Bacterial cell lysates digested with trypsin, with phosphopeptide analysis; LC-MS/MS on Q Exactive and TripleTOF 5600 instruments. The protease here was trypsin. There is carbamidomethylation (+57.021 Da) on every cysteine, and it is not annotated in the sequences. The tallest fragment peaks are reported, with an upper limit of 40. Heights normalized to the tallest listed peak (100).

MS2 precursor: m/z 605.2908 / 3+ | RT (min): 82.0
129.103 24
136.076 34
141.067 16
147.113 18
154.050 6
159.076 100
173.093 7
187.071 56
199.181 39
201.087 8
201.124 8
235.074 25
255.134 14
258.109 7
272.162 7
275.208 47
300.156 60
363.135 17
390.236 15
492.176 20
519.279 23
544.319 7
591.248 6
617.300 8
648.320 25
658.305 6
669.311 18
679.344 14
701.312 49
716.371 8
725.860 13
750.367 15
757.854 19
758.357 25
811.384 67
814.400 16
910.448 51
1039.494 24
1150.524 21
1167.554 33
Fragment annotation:
ion	m/z
y1-H2O	129.103
immonium Y	136.076
y1	147.113
a2	159.076
b2	187.071
int. IS	201.124
int. SM[+15.9949]	235.074
int. QE	258.109
a3	272.162
y2	275.208
b3	300.156
int. SM[+15.9949]Q	363.135
y3	390.236
int. SM[+15.9949]QE	492.176
y4	519.279
y5	648.320
y11-CH4SO 2+	669.311
y11 2+	701.312
y12-CH4SO 2+	725.860
y12 2+	757.854
y12 2+ isotope	758.357
y6	811.384
y13 2+	814.400
y7	910.448
y8	1039.494
y9-NH3	1150.524
y9	1167.554
Sequence: DALISM[+15.9949]QEVYEEDKK, 99%
Chemical formula: C77H124N18O30S
Calculated monoisotopic mass: 1812.8451 Da
Observed mass: 1812.851 Da
Residues the ladder does not order: D1-A2, S5-M6